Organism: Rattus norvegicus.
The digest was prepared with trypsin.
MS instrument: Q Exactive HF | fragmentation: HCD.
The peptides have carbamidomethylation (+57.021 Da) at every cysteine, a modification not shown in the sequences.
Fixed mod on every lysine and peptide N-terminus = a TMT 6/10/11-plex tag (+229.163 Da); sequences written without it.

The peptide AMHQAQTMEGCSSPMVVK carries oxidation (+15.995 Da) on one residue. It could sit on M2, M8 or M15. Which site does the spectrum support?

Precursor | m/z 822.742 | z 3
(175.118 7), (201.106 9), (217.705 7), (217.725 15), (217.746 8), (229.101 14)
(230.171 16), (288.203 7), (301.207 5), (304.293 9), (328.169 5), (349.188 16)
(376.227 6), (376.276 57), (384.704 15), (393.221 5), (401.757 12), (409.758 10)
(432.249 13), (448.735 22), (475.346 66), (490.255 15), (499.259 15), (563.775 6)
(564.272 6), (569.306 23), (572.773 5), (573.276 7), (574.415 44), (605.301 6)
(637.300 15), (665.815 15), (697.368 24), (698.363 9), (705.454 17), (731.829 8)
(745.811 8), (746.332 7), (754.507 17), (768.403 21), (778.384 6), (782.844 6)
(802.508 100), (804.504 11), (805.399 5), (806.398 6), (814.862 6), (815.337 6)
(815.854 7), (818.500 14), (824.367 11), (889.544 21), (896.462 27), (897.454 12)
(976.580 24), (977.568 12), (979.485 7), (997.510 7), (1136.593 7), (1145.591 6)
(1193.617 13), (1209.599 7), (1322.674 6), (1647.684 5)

Looking at b3 at 569.306, b4 at 697.368 and b6 at 896.462, the match is with M8, not with M2. y5 at 802.508, y6 at 889.544 and y7 at 976.580 can be matched with the modification on M8, but not with it on M15. The modification lies on M8, hence AMHQAQTM(ox)EGCSSPMVVK.

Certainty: near certain
Assignments:
376.276 → y1
475.346 → y2
574.415 → y3
705.454 → y4
802.508 → y5
401.757 → y5(2+)
889.544 → y6
976.580 → y7
1136.593 → y8
1193.617 → y9
1322.674 → y10
301.207 → b1
432.249 → b2
569.306 → b3
697.368 → b4
349.188 → b4(2+)
768.403 → b5
384.704 → b5(2+)
896.462 → b6
448.735 → b6(2+)
997.510 → b7
499.259 → b7(2+)
572.773 → b8(2+)
637.300 → b9(2+)
665.815 → b10(2+)
979.485 → b7-18
490.255 → b7-18(2+)
563.775 → b8-18(2+)
564.272 → b8-17(2+)
1647.684 → b13-17
201.106 → int(PM-28)
229.101 → int(PM)
328.169 → int(PMV)
230.171 → whole tag
573.276 → b8(2+) isotope